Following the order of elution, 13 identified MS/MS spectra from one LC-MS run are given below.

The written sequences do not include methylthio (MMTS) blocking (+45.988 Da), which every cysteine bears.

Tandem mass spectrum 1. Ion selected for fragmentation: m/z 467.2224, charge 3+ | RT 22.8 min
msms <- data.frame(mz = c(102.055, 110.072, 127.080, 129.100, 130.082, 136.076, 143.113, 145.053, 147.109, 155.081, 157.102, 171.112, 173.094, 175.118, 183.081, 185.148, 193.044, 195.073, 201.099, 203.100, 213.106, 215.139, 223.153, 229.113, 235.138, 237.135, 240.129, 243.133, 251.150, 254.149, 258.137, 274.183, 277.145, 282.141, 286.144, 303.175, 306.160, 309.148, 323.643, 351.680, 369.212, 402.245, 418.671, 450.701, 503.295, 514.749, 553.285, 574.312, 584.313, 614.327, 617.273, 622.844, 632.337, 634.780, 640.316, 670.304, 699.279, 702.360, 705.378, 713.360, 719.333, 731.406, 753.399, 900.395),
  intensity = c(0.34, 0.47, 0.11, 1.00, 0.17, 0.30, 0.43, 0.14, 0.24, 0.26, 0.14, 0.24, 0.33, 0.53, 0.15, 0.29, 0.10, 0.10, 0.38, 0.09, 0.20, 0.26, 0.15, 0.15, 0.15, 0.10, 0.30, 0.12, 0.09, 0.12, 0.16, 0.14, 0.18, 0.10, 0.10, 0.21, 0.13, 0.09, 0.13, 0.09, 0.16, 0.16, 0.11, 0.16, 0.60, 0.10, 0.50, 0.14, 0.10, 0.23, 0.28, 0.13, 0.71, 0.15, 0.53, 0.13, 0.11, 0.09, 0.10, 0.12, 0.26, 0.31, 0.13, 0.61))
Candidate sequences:
1. LEEKPGEPDEEK (prob. 0.90)
Elemental formula: C59H94N14O25
Mass error: -4.3 ppm
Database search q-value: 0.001
Explained peaks: imm(E) (102.055), y1-H2O (129.100), y3^2+ (203.100), a2 (215.139), b2 (243.133), y5^2+ (309.148), y8^2+ (450.701), y9^2+ (514.749), y5 (617.273), y11-H2O^2+ (634.780), y8 (900.395)

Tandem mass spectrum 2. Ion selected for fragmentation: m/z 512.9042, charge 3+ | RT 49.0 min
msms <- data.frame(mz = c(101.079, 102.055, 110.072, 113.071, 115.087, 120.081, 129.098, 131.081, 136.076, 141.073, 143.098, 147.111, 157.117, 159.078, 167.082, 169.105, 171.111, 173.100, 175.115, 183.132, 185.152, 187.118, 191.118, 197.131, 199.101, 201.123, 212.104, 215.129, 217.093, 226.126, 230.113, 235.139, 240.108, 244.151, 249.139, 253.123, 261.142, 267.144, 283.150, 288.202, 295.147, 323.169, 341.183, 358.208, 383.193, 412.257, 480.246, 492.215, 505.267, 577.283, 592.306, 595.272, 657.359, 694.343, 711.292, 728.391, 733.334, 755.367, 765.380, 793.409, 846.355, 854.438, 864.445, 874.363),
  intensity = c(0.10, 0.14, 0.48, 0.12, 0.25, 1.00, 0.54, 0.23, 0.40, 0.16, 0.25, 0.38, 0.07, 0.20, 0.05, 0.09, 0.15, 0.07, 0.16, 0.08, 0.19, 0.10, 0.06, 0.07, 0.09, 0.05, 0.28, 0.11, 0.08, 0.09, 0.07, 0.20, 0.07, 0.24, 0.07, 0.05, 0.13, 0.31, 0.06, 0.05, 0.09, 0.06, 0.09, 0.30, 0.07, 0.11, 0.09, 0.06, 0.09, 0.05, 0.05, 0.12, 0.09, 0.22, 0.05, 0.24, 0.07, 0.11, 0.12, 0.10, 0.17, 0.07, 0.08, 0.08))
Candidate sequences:
1. ASEEEHVYSFPNK (prob. 0.99)
Elemental formula: C68H97N17O24
Mass error: +1.0 ppm
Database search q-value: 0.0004
Explained peaks: imm(E) (102.055), imm(H) (110.072), imm(F) (120.081), y2^2+ (131.081), imm(Y) (136.076), y1 (147.111), b2 (159.078), y3-NH3 (341.183), y3 (358.208), y4 (505.267), y5 (592.306), y12^2+ (733.334), y6 (755.367), y7 (854.438)

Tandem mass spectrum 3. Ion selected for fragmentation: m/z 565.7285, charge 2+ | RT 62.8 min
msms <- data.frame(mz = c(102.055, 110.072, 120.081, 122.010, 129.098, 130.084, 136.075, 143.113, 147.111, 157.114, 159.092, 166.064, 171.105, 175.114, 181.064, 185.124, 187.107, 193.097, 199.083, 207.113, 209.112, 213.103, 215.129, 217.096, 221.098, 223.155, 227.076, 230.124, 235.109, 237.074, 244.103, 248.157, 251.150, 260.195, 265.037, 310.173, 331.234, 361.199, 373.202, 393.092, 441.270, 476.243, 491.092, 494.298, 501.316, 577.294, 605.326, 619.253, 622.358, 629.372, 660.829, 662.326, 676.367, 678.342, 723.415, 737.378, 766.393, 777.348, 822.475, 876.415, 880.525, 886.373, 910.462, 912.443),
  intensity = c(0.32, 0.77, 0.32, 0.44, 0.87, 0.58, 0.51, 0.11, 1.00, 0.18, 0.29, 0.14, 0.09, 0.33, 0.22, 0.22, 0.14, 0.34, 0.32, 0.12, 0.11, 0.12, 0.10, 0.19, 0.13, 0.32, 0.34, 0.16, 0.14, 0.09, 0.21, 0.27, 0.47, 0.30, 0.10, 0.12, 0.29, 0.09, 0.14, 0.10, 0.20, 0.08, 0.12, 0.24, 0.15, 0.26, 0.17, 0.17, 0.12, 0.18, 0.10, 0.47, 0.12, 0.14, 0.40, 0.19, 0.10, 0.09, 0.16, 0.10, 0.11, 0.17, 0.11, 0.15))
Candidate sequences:
1. EDCDQYALK (prob. 0.99)
Elemental formula: C46H71N11O18S2
Mass error: +0.4 ppm
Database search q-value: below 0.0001
Explained peaks: a1 (102.055), y1-NH3 (130.084), imm(Y) (136.075), y1 (147.111), y2 (260.195), y3 (331.234), b4-H2O (491.092), y4 (494.298), y5-NH3 (605.326), y5 (622.358), y6 (737.378), y7 (886.373)

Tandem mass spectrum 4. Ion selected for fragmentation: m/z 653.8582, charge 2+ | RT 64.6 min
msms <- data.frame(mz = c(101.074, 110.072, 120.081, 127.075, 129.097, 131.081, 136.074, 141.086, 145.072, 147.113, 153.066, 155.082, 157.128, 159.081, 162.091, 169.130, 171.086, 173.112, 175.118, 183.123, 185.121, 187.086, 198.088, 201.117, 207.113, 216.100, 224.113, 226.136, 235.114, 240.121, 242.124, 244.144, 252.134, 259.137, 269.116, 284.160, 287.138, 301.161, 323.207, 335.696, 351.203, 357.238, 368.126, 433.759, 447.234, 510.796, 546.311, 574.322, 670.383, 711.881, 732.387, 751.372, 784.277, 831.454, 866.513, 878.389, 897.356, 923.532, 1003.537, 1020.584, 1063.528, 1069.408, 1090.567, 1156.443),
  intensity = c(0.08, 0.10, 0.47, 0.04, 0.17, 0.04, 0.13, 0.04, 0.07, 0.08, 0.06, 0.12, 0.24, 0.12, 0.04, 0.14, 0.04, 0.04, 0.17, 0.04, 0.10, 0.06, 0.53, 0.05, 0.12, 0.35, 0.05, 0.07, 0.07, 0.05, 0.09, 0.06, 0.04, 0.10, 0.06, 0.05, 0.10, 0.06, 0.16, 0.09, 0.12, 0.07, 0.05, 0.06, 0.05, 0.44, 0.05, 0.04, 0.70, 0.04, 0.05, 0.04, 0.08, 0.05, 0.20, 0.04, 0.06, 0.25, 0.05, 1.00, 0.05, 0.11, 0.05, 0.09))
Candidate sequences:
1. GSAAPGPVPEGVIR (prob. 0.90)
Elemental formula: C57H95N17O18
Mass error: -1.7 ppm
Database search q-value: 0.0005
Explained peaks: int. PG (155.082), y1 (175.118), b3-H2O (198.088), b3 (216.100), int. PGP (252.134), b4 (287.138), int. PGPV (351.203), y8^2+ (433.759), y10^2+ (510.796), y11^2+ (546.311), y6 (670.383), y8 (866.513), y9 (923.532), y10 (1020.584)

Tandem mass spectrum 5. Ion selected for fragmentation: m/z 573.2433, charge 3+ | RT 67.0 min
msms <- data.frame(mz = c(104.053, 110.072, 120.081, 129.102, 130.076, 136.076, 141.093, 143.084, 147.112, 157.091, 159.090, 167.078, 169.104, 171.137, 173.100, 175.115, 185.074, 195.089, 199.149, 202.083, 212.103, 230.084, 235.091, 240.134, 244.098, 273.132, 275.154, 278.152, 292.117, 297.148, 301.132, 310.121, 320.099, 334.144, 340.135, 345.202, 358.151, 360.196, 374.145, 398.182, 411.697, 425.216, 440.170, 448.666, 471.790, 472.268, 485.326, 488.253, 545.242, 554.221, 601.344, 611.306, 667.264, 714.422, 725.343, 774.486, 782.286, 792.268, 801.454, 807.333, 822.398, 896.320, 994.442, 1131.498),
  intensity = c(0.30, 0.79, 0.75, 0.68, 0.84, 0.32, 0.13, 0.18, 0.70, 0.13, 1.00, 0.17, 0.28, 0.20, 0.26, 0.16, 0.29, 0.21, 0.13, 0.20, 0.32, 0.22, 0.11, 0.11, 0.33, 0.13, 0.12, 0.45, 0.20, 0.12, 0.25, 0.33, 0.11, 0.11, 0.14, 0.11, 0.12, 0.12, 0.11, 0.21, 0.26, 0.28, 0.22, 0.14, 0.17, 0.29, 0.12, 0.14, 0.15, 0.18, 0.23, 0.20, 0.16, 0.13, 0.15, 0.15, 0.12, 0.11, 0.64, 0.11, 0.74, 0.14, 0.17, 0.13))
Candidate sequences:
1. NDGHYHGDPNWFMK (prob. 0.99)
Elemental formula: C77H100N22O22S
Mass error: -1.3 ppm
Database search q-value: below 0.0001
Explained peaks: imm(M) (104.053), imm(H) (110.072), imm(F) (120.081), y1-H2O (129.102), imm(Y) (136.076), y1 (147.112), imm(W) (159.090), int. GH (195.089), a2 (202.083), int. PN (212.103), y2 (278.152), int. GHY (358.151), int. PNW (398.182), y6^2+ (411.697), y3 (425.216), b8^2+ (448.666), b10^2+ (554.221), y4 (611.306), y5 (725.343), y6 (822.398), b8 (896.320), y8 (994.442), y9 (1131.498)

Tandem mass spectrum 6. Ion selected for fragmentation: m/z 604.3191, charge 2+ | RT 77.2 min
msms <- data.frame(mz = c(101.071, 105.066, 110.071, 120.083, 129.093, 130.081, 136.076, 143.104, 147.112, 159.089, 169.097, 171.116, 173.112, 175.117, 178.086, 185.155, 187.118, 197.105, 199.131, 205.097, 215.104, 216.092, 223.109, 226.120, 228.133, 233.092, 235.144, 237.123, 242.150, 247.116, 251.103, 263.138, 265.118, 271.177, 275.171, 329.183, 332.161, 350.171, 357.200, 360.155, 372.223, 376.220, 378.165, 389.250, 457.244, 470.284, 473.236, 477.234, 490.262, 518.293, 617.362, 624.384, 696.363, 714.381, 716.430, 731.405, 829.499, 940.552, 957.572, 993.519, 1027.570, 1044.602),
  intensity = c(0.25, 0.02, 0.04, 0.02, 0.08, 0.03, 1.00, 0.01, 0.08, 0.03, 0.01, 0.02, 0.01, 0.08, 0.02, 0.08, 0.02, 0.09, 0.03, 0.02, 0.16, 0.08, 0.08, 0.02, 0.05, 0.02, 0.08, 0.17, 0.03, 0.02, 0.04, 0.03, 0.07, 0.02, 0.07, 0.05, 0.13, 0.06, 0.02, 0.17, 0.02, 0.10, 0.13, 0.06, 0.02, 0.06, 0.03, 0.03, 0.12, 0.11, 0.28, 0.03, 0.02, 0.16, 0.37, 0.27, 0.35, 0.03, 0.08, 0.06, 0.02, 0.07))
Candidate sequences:
1. (+42.01)-ATYVQLNTGAK (prob. 0.99)
Elemental formula: C53H86N14O18
Mass error: -0.7 ppm
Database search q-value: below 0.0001
Explained peaks: imm(Q) (101.071), imm(Y) (136.076), y1 (147.112), b2 (215.104), int. VQ (228.133), int. YV-CO (235.144), y5-NH3^2+ (237.123), int. QL (242.150), int. YV (263.138), int. TY (265.118), y3 (275.171), int. LNT (329.183), a3 (350.171), y7-H2O^2+ (357.200), b3-H2O (360.155), y4 (376.220), b3 (378.165), int. QLNT (457.244), y5-NH3 (473.236), b4 (477.234), y5 (490.262), y7-NH3 (714.381), y7 (731.405)
Probable co-eluting peptide: YSQLVVETIR/2 at m/z 604.34, with b2 (251.103), y3 (389.250), y4 (518.293), y5 (617.362), y6 (716.430), y8 (957.572), y9 (1044.602)

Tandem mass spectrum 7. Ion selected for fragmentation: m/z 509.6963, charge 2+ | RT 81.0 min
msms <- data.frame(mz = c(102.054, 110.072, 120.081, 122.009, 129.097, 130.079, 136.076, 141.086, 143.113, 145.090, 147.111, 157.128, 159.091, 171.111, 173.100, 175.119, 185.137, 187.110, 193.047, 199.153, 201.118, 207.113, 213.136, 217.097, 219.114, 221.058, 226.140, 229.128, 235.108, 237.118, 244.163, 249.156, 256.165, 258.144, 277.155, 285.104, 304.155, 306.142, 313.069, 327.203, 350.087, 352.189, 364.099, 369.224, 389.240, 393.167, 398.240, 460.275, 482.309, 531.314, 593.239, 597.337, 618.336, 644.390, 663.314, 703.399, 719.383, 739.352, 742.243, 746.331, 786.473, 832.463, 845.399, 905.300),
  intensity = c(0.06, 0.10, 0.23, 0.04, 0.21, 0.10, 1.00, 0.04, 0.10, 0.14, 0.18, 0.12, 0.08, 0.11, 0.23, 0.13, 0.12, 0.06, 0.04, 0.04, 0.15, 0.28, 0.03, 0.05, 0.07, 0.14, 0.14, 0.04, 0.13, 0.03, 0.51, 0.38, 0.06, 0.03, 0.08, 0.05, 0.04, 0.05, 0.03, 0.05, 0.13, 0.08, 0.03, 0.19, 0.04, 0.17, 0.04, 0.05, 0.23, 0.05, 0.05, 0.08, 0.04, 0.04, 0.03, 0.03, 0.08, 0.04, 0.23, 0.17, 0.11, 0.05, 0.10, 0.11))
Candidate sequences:
1. IYCAECPK (prob. 0.99)
Elemental formula: C42H67N9O12S4
Mass error: -1.1 ppm
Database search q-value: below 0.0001
Explained peaks: imm(E) (102.054), imm(Y) (136.076), y1 (147.111), y2 (244.163), a2 (249.156), b2 (277.155), y3 (393.167), y5 (593.239), y6 (742.243), y7 (905.300)

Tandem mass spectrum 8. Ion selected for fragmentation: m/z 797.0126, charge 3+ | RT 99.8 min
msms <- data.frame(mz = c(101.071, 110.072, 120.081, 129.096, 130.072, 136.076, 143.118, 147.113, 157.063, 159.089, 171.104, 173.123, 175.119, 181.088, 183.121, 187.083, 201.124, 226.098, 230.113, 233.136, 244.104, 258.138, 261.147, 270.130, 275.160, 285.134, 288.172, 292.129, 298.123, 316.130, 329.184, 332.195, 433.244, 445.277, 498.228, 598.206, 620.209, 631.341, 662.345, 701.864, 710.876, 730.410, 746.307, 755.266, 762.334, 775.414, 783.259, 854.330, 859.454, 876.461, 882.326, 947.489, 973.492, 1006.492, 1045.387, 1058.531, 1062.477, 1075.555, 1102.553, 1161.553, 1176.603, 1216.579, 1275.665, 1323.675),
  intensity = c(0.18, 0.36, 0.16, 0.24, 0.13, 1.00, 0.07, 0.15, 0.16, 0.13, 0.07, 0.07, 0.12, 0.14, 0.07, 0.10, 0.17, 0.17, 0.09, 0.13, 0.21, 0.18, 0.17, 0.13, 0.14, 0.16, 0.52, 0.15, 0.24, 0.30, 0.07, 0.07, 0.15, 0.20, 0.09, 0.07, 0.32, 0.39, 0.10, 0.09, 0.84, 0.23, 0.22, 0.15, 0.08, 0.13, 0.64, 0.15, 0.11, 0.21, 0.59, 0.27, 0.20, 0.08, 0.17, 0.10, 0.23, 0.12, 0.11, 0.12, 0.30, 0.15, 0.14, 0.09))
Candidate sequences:
1. HFDCAYVYQNENEVGEGIQK (prob. 0.98)
Elemental formula: C103H149N27O35S2
Mass error: +0.4 ppm
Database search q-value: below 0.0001
Explained peaks: imm(Q) (101.071), imm(H) (110.072), imm(F) (120.081), imm(Y) (136.076), y1 (147.113), b2 (285.134), y4 (445.277), y6 (631.341), y7 (730.410), a6 (755.266), b6 (783.259), a7 (854.330), y8 (859.454), b7 (882.326), y9 (973.492), b8 (1045.387), y11 (1216.579)
Probable co-eluting peptide: EWVTQATGVWTANK/2 at m/z 795.90, with b2 (316.130), y3 (332.195), y4 (433.244), y7 (775.414), y8 (876.461), y9 (947.489), y10 (1075.555), y11 (1176.603), y12 (1275.665)

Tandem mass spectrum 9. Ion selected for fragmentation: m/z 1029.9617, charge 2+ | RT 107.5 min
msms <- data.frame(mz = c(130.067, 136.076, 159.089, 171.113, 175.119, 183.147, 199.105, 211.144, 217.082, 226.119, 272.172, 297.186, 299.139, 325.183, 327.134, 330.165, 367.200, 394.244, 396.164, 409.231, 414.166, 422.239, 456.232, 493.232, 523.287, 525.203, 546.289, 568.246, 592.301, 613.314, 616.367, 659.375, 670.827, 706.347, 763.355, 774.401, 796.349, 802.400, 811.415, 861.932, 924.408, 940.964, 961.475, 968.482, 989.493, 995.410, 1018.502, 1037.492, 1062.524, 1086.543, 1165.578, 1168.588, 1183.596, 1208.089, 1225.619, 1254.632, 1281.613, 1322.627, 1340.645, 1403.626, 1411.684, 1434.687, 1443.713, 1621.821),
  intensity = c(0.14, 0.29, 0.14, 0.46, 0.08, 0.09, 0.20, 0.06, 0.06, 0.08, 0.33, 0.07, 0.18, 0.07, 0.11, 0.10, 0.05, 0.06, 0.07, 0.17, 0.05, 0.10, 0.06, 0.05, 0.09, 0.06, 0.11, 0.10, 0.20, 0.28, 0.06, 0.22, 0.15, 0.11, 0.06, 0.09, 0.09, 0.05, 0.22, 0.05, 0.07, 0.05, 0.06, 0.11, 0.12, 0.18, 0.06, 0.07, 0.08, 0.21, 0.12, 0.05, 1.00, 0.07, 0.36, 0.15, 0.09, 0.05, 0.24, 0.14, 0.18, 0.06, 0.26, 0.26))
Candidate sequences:
1. YYSELCAPPGNSDVEQLK (prob. 0.90)
Elemental formula: C89H135N21O31S2
Mass error: +0.7 ppm
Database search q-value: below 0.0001
Explained peaks: imm(Y) (136.076), a2 (299.139), b2 (327.134), int. SEL (330.165), b3 (414.166), int. YSEL (493.232), b4-H2O (525.203), y11^2+ (592.301), y5 (616.367), y9 (989.493), y10 (1086.543), y11-H2O (1165.578), y11 (1183.596), y12 (1254.632), y13 (1403.626)

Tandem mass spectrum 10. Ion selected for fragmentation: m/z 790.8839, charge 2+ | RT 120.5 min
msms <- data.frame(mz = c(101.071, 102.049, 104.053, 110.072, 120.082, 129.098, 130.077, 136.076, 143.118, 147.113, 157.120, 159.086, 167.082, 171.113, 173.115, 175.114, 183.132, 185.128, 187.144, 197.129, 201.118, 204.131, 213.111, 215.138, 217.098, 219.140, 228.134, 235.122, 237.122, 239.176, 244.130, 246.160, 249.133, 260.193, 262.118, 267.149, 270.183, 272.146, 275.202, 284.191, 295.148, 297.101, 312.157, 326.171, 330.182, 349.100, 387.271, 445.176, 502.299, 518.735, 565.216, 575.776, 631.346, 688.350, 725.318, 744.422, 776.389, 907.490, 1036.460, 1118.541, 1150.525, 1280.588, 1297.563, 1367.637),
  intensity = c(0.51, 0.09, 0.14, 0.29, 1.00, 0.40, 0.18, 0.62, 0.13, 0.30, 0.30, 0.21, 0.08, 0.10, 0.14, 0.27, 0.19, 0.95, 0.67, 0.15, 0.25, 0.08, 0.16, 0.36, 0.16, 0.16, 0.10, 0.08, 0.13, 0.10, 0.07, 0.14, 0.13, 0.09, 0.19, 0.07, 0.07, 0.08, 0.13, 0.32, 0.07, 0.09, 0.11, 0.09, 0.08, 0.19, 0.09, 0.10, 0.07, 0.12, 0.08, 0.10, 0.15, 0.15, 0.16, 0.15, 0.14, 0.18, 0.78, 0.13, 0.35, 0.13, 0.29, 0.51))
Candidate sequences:
1. LAVFNPDVCWDKK (prob. 0.99)
Elemental formula: C72H109N17O19S2
Mass error: +0.3 ppm
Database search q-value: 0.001
Explained peaks: imm(F) (120.082), y1 (147.113), b2 (185.128), y2 (275.202), b3 (284.191), int. PDV (312.157), y8^2+ (518.735), y5 (725.318), y8 (1036.460), y10 (1297.563)

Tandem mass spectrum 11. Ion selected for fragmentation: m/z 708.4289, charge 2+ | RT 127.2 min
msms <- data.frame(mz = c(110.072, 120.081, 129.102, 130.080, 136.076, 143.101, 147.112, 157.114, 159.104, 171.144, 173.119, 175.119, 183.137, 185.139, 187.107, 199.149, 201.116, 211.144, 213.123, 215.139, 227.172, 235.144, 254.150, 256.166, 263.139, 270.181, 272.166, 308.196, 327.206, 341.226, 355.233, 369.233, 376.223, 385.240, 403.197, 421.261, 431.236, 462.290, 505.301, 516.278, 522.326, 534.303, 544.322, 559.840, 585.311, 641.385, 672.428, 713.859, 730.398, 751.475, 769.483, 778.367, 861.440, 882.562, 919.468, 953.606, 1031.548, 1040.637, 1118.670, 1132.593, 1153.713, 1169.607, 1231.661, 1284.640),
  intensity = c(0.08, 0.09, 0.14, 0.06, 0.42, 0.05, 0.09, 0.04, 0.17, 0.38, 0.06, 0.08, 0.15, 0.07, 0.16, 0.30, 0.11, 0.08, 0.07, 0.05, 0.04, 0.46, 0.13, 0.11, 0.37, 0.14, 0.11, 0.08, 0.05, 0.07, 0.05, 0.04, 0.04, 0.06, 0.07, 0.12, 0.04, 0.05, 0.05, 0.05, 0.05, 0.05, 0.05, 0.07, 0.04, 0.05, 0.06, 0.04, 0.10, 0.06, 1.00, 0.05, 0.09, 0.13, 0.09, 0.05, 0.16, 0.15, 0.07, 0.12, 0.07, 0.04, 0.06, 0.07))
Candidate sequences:
1. YVISAIPPILTTK (prob. 0.99)
Elemental formula: C68H114N14O18
Mass error: -0.2 ppm
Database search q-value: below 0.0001
Explained peaks: y1-H2O (129.102), imm(Y) (136.076), y1 (147.112), int. IP (211.144), int. LT (215.139), a2 (235.144), b2 (263.139), int. IPP (308.196), b3 (376.223), y7^2+ (385.240), y4 (462.290), b5-H2O (516.278), int. PPILT (522.326), b5 (534.303), y6 (672.428), y7-H2O (751.475), y7 (769.483), y8 (882.562), y9 (953.606), y10 (1040.637), y11 (1153.713)

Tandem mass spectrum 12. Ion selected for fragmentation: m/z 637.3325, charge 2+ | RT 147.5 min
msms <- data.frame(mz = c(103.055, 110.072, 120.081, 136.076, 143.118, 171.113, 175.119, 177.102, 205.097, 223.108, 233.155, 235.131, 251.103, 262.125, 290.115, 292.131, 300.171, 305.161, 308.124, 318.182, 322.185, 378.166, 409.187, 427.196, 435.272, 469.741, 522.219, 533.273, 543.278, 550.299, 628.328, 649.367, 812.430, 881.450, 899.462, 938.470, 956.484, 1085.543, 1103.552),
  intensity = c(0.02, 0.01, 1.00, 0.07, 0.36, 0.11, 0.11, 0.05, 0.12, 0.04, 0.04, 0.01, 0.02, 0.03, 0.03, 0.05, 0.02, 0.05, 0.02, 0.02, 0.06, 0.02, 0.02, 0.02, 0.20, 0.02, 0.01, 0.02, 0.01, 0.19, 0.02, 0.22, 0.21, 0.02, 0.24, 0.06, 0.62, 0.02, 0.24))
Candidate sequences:
1. GLFGSYVDIFR (prob. 0.99)
Elemental formula: C61H88N14O16
Mass error: +0.1 ppm
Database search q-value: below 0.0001
Explained peaks: imm(F) (120.081), imm(Y) (136.076), a2 (143.118), b2 (171.113), y1 (175.119), int. FG-CO (177.102), int. FG (205.097), int. SY-CO (223.108), int. SY (251.103), int. GSY-H2O (290.115), int. FGS (292.131), b3-H2O (300.171), y2-NH3 (305.161), int. GSY (308.124), b3 (318.182), y2 (322.185), int. YVD (378.166), y3 (435.272), y8-H2O^2+ (469.741), y4-NH3 (533.273), y9-H2O^2+ (543.278), y4 (550.299), precursor-H2O^2+ (628.328), y5 (649.367), y6 (812.430), y7-H2O (881.450), y7 (899.462), y8-H2O (938.470), y8 (956.484), y9-H2O (1085.543), y9 (1103.552)

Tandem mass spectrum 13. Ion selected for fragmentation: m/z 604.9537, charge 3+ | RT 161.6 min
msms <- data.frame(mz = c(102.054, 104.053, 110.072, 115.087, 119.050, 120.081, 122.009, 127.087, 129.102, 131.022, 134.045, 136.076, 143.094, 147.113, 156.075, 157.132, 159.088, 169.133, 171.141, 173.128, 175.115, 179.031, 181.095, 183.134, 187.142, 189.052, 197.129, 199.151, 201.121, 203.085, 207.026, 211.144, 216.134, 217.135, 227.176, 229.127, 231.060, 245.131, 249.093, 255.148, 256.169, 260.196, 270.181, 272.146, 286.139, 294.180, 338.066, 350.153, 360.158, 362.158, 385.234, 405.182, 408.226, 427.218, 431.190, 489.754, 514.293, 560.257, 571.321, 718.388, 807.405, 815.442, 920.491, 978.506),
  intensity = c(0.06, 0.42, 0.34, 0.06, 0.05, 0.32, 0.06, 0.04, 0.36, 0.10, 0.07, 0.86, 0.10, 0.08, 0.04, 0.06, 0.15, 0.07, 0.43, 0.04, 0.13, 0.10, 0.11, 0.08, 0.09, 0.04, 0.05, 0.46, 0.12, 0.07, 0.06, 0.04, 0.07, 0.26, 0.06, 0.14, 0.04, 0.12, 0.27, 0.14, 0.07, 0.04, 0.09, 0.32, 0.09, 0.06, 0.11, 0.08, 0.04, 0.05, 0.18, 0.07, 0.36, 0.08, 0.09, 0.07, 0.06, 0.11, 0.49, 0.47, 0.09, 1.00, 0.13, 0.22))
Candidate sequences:
1. GCMLDGVLYPFGEIPR (prob. 0.90)
Elemental formula: C81H125N19O22S3
Mass error: -0.9 ppm
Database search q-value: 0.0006
Explained peaks: imm(E) (102.054), imm(M) (104.053), imm(F) (120.081), imm(Y) (136.076), a2 (179.031), b2 (207.026), int. IP (211.144), int. ML-CO (217.135), int. ML (245.131), y2-NH3 (255.148), int. GVL (270.181), int. LDG (286.139), b3 (338.066), int. MLD (360.158), y7^2+ (408.226), int. PFGE (431.190), y8^2+ (489.754), y5 (571.321), y6 (718.388), y7 (815.442), y8 (978.506)

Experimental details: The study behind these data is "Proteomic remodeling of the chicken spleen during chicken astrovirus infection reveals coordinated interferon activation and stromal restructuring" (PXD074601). Organism of origin: Gallus gallus. Sample conditions: strain: specific-pathogen-free White Leghorn; material: spleen; time: 4 days post-infection. The digesting enzyme was trypsin. Mass spectrometer used: Q Exactive.